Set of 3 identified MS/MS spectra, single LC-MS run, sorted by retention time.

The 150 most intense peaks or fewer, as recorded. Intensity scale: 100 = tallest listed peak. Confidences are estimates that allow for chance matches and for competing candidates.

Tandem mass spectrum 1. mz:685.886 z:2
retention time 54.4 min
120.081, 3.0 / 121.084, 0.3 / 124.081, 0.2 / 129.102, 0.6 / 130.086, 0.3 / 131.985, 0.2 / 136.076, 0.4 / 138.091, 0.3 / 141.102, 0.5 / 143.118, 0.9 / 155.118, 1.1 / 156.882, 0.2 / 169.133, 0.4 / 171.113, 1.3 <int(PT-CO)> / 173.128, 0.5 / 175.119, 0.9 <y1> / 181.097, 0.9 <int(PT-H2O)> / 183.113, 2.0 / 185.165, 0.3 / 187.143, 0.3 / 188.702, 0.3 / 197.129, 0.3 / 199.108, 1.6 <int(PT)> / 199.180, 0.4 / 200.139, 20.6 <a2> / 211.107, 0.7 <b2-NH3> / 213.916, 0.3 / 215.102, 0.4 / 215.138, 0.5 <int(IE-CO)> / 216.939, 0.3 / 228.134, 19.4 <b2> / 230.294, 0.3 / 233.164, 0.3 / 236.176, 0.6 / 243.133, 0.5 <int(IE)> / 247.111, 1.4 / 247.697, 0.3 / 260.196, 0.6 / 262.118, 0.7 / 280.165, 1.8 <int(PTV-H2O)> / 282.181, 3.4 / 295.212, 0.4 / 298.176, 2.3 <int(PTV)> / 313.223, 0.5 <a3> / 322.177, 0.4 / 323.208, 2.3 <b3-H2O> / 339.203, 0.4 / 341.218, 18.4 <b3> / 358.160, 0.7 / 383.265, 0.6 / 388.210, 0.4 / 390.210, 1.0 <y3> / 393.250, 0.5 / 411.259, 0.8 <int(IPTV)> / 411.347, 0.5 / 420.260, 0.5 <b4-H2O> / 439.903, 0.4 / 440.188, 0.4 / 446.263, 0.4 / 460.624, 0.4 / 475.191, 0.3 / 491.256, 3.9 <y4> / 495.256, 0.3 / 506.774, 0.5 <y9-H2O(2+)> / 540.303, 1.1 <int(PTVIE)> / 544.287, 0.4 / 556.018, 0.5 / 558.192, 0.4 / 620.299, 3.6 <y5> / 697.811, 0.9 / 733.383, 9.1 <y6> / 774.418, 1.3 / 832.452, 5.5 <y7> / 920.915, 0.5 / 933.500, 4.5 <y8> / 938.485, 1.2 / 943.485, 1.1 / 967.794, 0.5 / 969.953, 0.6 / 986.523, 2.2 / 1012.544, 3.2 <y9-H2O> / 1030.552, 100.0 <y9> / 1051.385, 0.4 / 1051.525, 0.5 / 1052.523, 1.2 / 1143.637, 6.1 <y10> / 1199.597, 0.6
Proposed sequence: NLIPTVIETTNR, very strong

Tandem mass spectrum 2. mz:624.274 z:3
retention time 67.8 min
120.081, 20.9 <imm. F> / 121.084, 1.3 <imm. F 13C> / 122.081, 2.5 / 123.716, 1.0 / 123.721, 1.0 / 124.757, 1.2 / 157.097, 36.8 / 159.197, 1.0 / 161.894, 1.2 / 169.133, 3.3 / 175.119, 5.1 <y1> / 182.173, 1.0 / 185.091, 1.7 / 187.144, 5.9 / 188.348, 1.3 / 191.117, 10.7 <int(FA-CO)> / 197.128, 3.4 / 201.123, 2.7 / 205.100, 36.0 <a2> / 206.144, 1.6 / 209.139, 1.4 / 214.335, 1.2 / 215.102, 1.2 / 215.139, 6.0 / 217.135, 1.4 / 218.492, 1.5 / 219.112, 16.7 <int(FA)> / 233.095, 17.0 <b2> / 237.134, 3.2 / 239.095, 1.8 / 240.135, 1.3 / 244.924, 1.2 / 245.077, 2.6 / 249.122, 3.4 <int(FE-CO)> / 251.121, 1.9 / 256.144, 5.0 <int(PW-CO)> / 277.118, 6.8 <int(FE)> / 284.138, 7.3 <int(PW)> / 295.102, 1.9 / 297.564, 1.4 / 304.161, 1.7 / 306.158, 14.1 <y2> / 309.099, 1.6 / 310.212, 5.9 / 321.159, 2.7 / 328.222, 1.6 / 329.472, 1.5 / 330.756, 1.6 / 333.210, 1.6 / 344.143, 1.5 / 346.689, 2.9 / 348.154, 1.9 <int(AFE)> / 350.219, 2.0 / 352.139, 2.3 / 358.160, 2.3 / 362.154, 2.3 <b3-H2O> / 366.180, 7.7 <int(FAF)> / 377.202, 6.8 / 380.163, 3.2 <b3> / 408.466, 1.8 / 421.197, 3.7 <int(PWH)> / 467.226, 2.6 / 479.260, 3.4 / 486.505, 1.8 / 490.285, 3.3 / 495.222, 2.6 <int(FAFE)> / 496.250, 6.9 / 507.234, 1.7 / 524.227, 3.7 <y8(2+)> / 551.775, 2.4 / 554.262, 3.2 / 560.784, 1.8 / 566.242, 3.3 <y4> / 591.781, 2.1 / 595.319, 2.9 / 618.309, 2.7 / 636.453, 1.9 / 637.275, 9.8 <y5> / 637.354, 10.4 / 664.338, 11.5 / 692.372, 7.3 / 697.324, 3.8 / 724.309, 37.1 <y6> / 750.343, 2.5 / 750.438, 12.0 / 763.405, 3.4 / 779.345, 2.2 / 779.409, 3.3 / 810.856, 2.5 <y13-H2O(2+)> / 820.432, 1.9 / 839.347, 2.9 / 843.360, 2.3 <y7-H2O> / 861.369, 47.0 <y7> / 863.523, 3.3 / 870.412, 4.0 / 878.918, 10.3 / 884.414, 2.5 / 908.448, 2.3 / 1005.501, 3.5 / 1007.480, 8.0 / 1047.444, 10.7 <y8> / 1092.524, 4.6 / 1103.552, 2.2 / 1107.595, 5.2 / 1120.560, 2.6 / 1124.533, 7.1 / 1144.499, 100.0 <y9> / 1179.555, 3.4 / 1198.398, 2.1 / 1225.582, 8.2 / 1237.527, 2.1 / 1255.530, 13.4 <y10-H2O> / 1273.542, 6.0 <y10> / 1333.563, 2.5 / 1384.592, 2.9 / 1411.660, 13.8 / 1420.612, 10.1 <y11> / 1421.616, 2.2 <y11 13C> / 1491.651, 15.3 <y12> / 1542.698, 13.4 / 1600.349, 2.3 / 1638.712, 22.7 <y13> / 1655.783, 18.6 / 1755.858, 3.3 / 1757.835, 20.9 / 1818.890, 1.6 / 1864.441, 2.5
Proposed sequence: TMFAFEPWHSAMEMR, very strong

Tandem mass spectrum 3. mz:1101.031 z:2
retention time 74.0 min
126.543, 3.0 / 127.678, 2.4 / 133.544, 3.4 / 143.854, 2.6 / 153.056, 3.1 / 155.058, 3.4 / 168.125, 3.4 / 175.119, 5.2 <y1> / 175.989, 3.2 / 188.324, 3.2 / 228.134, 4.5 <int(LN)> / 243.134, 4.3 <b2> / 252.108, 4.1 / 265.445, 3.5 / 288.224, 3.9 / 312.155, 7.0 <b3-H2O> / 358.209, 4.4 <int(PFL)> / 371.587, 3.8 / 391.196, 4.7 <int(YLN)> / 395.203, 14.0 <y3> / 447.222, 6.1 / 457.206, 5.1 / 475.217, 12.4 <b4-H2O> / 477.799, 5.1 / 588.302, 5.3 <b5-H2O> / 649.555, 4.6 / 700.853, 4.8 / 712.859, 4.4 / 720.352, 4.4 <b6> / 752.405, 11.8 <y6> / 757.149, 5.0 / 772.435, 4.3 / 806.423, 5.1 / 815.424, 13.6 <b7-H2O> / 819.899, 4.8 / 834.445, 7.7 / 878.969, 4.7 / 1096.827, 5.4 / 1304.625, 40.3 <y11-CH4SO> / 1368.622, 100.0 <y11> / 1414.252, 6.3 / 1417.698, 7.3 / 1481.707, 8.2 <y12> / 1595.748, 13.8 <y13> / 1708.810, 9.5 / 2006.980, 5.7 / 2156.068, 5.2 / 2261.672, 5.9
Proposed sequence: ELSYLNLPEEM(ox)NPFLGYR, strong

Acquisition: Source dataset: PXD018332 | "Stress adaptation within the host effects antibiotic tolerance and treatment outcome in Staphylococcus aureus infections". Sample source (organism): Staphylococcus aureus. Sample conditions: extract: insoluble protein fraction, trypsin digest. Proteins were digested with trypsin. Tandem mass spectra were obtained on Q Exactive.